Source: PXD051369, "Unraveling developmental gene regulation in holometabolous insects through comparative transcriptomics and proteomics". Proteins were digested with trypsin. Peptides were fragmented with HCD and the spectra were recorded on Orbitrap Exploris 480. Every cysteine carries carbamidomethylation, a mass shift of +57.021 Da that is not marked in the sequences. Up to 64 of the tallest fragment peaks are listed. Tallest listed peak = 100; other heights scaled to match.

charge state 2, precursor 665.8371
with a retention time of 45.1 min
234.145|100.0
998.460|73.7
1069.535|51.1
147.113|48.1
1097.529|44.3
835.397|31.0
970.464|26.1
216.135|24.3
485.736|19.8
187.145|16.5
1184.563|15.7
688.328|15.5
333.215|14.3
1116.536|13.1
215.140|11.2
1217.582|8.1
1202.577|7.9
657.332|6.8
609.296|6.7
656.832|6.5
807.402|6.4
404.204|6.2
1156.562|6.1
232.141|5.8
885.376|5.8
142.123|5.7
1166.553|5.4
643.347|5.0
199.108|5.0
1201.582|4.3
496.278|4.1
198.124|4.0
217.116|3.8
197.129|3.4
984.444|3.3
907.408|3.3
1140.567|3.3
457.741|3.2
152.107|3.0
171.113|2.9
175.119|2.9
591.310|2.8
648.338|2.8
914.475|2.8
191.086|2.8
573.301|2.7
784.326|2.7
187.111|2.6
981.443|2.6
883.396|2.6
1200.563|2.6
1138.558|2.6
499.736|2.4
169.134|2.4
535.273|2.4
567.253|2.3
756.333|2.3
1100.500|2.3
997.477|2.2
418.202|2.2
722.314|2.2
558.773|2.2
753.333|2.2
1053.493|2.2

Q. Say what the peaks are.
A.
y1	147.113
a2	187.145
b2-H2O	197.129
b2	215.140
y2-H2O	216.135
y2-NH3	217.116
y2	234.145
y3	333.215
b7^2+	418.202
y7^2+	457.741
y4	496.278
b8^2+	499.736
y9^2+	558.773
b5	573.301
y10^2+	609.296
y5	643.347
prec-H2O^2+	656.832
prec-H2O^2+ M+1	657.332
b6	688.328
a7	807.402
b7	835.397
y7	914.475
a8	970.464
b8-NH3	981.443
b8	998.460
a9	1069.535
b9	1097.529
y9	1116.536
a10	1156.562
b10-H2O	1166.553
b10	1184.563
y10-NH3	1200.563
y10	1217.582

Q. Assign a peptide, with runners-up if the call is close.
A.
#1 LTSDRDFYVSK (0.99)

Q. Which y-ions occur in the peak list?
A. y1, y2, y3, y4, y5, y7, y9 and y10.

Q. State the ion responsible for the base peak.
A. What appears at m/z 234.145 is y2, namely the last 2 residues (SK), charge 1+.

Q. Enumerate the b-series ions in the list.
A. b2, b5, b6, b7, b8, b9 and b10.